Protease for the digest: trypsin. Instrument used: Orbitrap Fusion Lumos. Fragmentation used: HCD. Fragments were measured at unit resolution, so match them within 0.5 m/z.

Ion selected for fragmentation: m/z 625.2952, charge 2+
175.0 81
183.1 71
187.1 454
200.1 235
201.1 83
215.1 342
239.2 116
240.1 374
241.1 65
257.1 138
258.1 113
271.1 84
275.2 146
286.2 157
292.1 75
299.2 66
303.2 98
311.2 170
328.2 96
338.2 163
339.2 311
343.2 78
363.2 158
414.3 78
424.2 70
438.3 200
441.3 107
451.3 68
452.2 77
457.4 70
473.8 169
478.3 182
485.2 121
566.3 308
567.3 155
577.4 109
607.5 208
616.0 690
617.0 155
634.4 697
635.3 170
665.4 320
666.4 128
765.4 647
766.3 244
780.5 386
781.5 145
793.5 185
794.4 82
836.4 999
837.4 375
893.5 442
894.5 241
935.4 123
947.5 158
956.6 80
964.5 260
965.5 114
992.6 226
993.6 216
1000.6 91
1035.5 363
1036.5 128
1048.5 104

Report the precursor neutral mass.
1248.576 Da, which is the difference m/z − 1.00728 multiplied by 2.

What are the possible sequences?
DVAQAMGVDTSR (confidence 99%)

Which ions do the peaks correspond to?
175.0  y1
363.2  y3
478.3  y4
577.4  y5
634.4  y6
765.4  y7
836.4  y8
964.5  y9
1035.5  y10
215.1  b2
286.2  b3
414.3  b4
485.2  b5
947.5  y9-17
187.1  a2
457.4  a5
616.0  parent-18(2+)
635.3  y6 M+1
766.3  y7 M+1
837.4  y8 M+1
965.5  y9 M+1
1036.5  y10 M+1

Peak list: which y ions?
y1, y3, y4, y5, y6, y7, y8, y9 and y10.

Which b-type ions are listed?
b2, b3, b4 and b5.